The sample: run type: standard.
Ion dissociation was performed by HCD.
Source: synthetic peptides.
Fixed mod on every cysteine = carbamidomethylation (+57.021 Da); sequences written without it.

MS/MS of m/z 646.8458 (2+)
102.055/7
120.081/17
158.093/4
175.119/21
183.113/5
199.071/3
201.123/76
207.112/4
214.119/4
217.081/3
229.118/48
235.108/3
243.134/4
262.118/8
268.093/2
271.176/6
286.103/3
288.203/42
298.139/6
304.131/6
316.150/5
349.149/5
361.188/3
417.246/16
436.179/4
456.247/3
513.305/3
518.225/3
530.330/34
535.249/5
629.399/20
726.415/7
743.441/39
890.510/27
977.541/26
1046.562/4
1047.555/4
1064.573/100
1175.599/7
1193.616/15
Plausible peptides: {"VESSFNVLEIR": "99%"}
Mods: none | Chemical formula: C57H93N15O19 | Mass error: -0.1 ppm | Bonds covered: 10 of 10 | Precursor neutral mass: 1291.677 Da
Matched peaks: E immonium 102.055 | F immonium 120.081 | y1-NH3 158.093 | y1 175.119 | internal ES-H2O 199.071 | a2 201.123 | internal SF-CO 207.112 | internal NV 214.119 | internal ES 217.081 | b2 229.118 | internal SF 235.108 | internal LE 243.134 | internal FN 262.118 | y2-NH3 271.176 | y2 288.203 | b3-H2O 298.139 | b3 316.150 | internal SFN 349.149 | internal FNV 361.188 | y3 417.246 | internal NVLE 456.247 | y4-NH3 513.305 | y4 530.330 | y5 629.399 | y6-NH3 726.415 | y6 743.441 | y7 890.510 | y8 977.541 | y9-H2O 1046.562 | y9-NH3 1047.555 | y9 1064.573 | y10-H2O 1175.599 | y10 1193.616